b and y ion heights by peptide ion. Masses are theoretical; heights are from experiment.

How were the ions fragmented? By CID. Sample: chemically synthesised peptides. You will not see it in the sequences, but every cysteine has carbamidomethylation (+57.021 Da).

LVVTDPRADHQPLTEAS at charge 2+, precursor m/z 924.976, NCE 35
306.1296/1 "y3"
312.2282/4 "b3"
407.1772/2 "y4"
413.2758/1 "b4"
484.2640/2 "b9^2"
520.2613/1 "y5"
528.3028/13 "b5"
552.7935/2 "b10^2"
612.8020/1 "y11^2"
617.3141/52 "y6"
625.3555/1 "b6"
661.3284/27 "y12^2"
665.3491/6 "b12^2"
718.8419/1 "y13^2"
721.8912/23 "b13^2"
745.3727/5 "y7"
769.3657/3 "y14^2"
772.4150/12 "b14^2"
781.4567/3 "b7"
818.8999/18 "y15^2"
836.9363/44 "b15^2"
852.4938/3 "b8"
868.4341/5 "y16^2"
872.4548/100 "b16^2"
882.4316/10 "y8"
967.5208/15 "b9"
997.4585/3 "y9"
1068.4956/1 "y10"
1104.5796/17 "b10"
1224.5967/1 "y11"
1232.6382/67 "b11"
1321.6495/59 "y12"
1329.6909/1 "b12"
1436.6764/2 "y13"
1442.7750/2 "b13"
1537.7241/2 "y14"
1543.8228/1 "b14"
1636.7925/1 "y15"

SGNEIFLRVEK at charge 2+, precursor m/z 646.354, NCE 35
259.1037/7 "b3"
276.1554/7 "y2"
375.2238/11 "y3"
388.1463/25 "b4"
452.7844/3 "y7^2"
459.2456/2 "b8^2"
501.2303/12 "b5"
517.3057/17 "y8^2"
531.3250/36 "y4"
573.3011/4 "b10^2"
574.3271/26 "y9^2"
602.8379/12 "y10^2"
648.2988/1 "b6"
761.3828/4 "b7"
791.4774/100 "y6"
904.5615/50 "y7"
917.4839/25 "b8"
1016.5524/31 "b9"
1033.6040/10 "y8"
1145.5950/52 "b10"
1147.6470/2 "y9"

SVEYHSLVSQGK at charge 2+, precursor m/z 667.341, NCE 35
187.1077/1 "b2"
204.1343/6 "y2"
316.1503/21 "b3"
316.1923/21 "y6^2"
332.1928/4 "y3"
352.1559/5 "b6^2"
359.7083/1 "y7^2"
419.2249/67 "y4"
428.2378/25 "y8^2"
458.2322/5 "b8^2"
479.2137/10 "b4"
509.7694/52 "y9^2"
518.2933/42 "y5"
565.7775/76 "b10^2"
574.2908/74 "y10^2"
594.2882/24 "b11^2"
616.2725/47 "b5"
623.8250/23 "y11^2"
631.3774/30 "y6"
703.3046/14 "b6"
718.4094/100 "y7"
816.3887/26 "b7"
855.4683/88 "y8"
915.4570/44 "b8"
1002.4891/9 "b9"
1018.5316/47 "y9"
1130.5476/18 "b10"
1147.5742/23 "y10"
1187.5691/21 "b11"
1246.6426/1 "y11"

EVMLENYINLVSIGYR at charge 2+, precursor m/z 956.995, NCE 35
338.1823/3 "y2"
360.1588/4 "b3"
395.2037/39 "y3"
461.2613/1 "y8^2"
473.2428/2 "b4"
508.2878/13 "y4"
517.8033/1 "y9^2"
595.3198/100 "y5"
599.3350/1 "y10^2"
602.2854/3 "b5"
656.3564/1 "y11^2"
694.3882/27 "y6"
716.3284/2 "b6"
720.8777/1 "y12^2"
807.4723/10 "y7"
879.3917/8 "b7"
892.4742/1 "y15^2"
921.5153/41 "y8"
992.4758/8 "b8"
1034.5994/28 "y9"
1106.5187/4 "b9"
1197.6626/12 "y10"
1219.6028/13 "b10"
1311.7056/17 "y11"
1318.6711/35 "b11"
1405.7031/5 "b12"
1440.7482/11 "y12"
1518.7872/9 "b13"
1553.8323/3 "y13"
1575.8087/2 "b14"
1684.8727/1 "y14"
1738.8721/1 "b15"

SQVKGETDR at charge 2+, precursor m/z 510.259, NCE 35
175.1190/13 "y1"
216.0979/54 "b2"
222.1343/1 "b4^2"
250.6450/1 "b5^2"
260.6217/1 "y4^2"
289.1324/1 "y5^2"
290.1459/1 "y2"
315.1663/21 "b3"
353.1799/8 "y6^2"
365.6901/1 "b7^2"
391.1936/12 "y3"
402.7141/26 "y7^2"
423.2036/1 "b8^2"
443.2613/2 "b4"
466.7434/2 "y8^2"
500.2827/6 "b5"
520.2361/5 "y4"
577.2576/100 "y5"
629.3253/8 "b6"
705.3526/62 "y6"
730.3730/1 "b7"
804.4210/49 "y7"
845.4000/19 "b8"
932.4796/1 "y8"

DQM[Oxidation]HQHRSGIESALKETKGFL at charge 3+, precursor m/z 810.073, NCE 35
244.0928/4 "b2"
279.1703/7 "y2"
336.1918/5 "y3"
391.1282/6 "b3"
397.1559/13 "b6^2"
464.2867/32 "y4"
468.2816/9 "y8^2"
475.2065/17 "b7^2"
503.8002/4 "y9^2"
518.7225/14 "b8^2"
528.1871/16 "b4"
547.2332/42 "b9^2"
547.3162/42 "y10^2"
565.3344/40 "y5"
603.7753/48 "b10^2"
611.8375/4 "y11^2"
656.2457/57 "b5"
668.2966/58 "b11^2"
668.3796/58 "y12^2"
694.3770/50 "y6"
696.8903/41 "y13^2"
711.8126/82 "b12^2"
740.4063/24 "y14^2"
747.3311/68 "b13^2"
793.3046/37 "b6"
803.8732/2 "b14^2"
818.4568/8 "y15^2"
822.4720/25 "y7"
867.9207/70 "b15^2"
886.9863/100 "y16^2"
932.4420/34 "b16^2"
935.5560/55 "y8"
949.4057/11 "b7"
951.0156/24 "y17^2"
1006.5931/21 "y9"
1019.5450/53 "y18^2"
1036.4377/11 "b8"
1047.0133/20 "b18^2"
1075.5240/83 "b19^2"
1093.6252/51 "y10"
1206.5432/13 "b10"
1222.6677/32 "y11"
1335.5858/2 "b11"
1335.7518/2 "y12"
1422.6179/2 "b12"
1479.8053/9 "y14"
1606.7390/3 "b14"

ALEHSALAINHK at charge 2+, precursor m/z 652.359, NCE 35
185.1284/1 "b2"
284.1717/9 "y2"
305.1532/1 "b6^2"
314.1711/2 "b3"
348.2136/1 "y6^2"
398.2146/32 "y3"
427.2481/1 "y8^2"
451.2299/31 "b4"
495.7776/77 "y9^2"
511.2987/27 "y4"
538.2620/37 "b5"
560.2989/37 "y10^2"
579.3067/35 "b11^2"
582.3358/51 "y5"
609.2991/31 "b6"
616.8409/16 "y11^2"
695.4199/45 "y6"
722.3832/47 "b7"
766.4570/59 "y7"
793.4203/50 "b8"
853.4890/100 "y8"
906.5043/58 "b9"
990.5479/28 "y9"
1020.5472/40 "b10"
1119.5906/9 "y10"
1157.6062/13 "b11"
1232.6746/1 "y11"

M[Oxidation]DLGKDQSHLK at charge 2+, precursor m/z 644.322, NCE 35
260.1969/2 "y2"
263.0696/3 "b2"
281.1387/1 "b5^2"
364.1903/1 "y6^2"
376.1537/4 "b3"
397.2558/1 "y3"
428.2378/1 "y7^2"
433.1751/1 "b4"
446.1975/1 "b8^2"
456.7485/1 "y8^2"
484.2878/3 "y4"
513.2905/23 "y9^2"
514.7269/9 "b9^2"
561.2701/1 "b5"
571.2690/11 "b10^2"
612.3464/100 "y5"
676.2971/6 "b6"
727.3734/8 "y6"
804.3557/1 "b7"
855.4683/2 "y7"
891.3876/1 "b8"
912.4897/9 "y8"
1025.5739/3 "y9"
1028.4465/3 "b9"
1140.6007/1 "y10"
1141.5306/4 "b10"

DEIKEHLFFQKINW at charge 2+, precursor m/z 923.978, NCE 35
319.1401/3 "y2"
358.1609/2 "b3"
432.2242/2 "y3"
433.2243/1 "b7^2"
486.2558/2 "b4"
506.7585/1 "b8^2"
548.3029/1 "y8^2"
560.3191/11 "y4"
580.2928/1 "b9^2"
615.2985/7 "b5"
644.3220/3 "b10^2"
681.3537/1 "y10^2"
688.3777/6 "y5"
708.3695/12 "b11^2"
745.4012/10 "y11^2"
752.3574/10 "b6"
764.9116/88 "b12^2"
801.9432/19 "y12^2"
821.9330/100 "b13^2"
835.4461/22 "y6"
865.4414/29 "b7"
866.4645/37 "y13^2"
982.5145/19 "y7"
1012.5098/25 "b8"
1095.5986/9 "y8"
1159.5782/20 "b9"
1232.6575/15 "y9"
1287.6368/22 "b10"
1361.7001/9 "y10"
1415.7318/10 "b11"
1489.7950/2 "y11"
1528.8158/8 "b12"
1602.8792/2 "y12"
1642.8588/1 "b13"

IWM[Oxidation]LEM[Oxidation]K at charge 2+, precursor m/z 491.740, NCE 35
147.1128/3 "y1"
294.1482/13 "y2"
300.1707/35 "b2"
342.1588/3 "y5^2"
423.1908/12 "y3"
435.1984/45 "y6^2"
447.2061/26 "b3"
536.2748/30 "y4"
560.2901/7 "b4"
683.3102/100 "y5"
689.3327/11 "b5"
836.3681/11 "b6"
869.3896/17 "y6"

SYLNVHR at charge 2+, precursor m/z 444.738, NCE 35
175.1190/14 "y1"
251.1026/47 "b2"
263.1483/1 "y4^2"
312.1779/23 "y2"
319.6903/59 "y5^2"
364.1867/11 "b3"
401.2219/17 "y6^2"
411.2463/20 "y3"
478.2296/5 "b4"
525.2892/71 "y4"
577.2980/6 "b5"
638.3733/100 "y5"
714.3569/18 "b6"
801.4366/1 "y6"

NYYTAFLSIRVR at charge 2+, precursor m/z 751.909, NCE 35
274.1874/4 "y2"
278.1135/7 "b2"
372.2480/1 "y6^2"
430.2885/4 "y3"
441.1768/19 "b3"
445.7822/3 "y7^2"
481.3007/7 "y8^2"
531.8246/7 "y9^2"
542.2245/2 "b4"
543.3726/7 "y4"
613.2617/50 "b5"
613.3562/50 "y10^2"
615.3193/1 "b10^2"
630.4045/17 "y5"
664.8535/1 "b11^2"
694.8879/14 "y11^2"
743.4886/100 "y6"
760.3301/2 "b6"
873.4141/34 "b7"
890.5571/14 "y7"
960.4462/1 "b8"
961.5942/11 "y8"
1062.6418/14 "y9"
1073.5303/1 "b9"
1225.7052/7 "y10"
1229.6313/14 "b10"
1328.6997/19 "b11"
1388.7686/1 "y11"

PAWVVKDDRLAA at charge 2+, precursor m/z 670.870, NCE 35
274.1761/2 "y3"
341.2078/2 "b6^2"
355.1765/49 "b3"
394.7167/2 "y7^2"
430.2773/23 "y4"
444.2509/7 "y8^2"
454.2449/56 "b4"
456.2347/4 "b8^2"
493.7851/8 "y9^2"
534.2853/13 "b9^2"
545.3042/67 "y5"
553.3133/39 "b5"
586.8248/65 "y10^2"
590.8273/39 "b10^2"
622.3433/23 "y11^2"
626.3458/64 "b11^2"
660.3311/42 "y6"
681.4083/3 "b6"
788.4261/88 "y7"
796.4352/29 "b7"
887.4945/100 "y8"
911.4622/18 "b8"
986.5629/49 "y9"
1067.5632/3 "b9"
1172.6422/7 "y10"
1180.6473/1 "b10"
1243.6793/2 "y11"
1251.6844/1 "b11"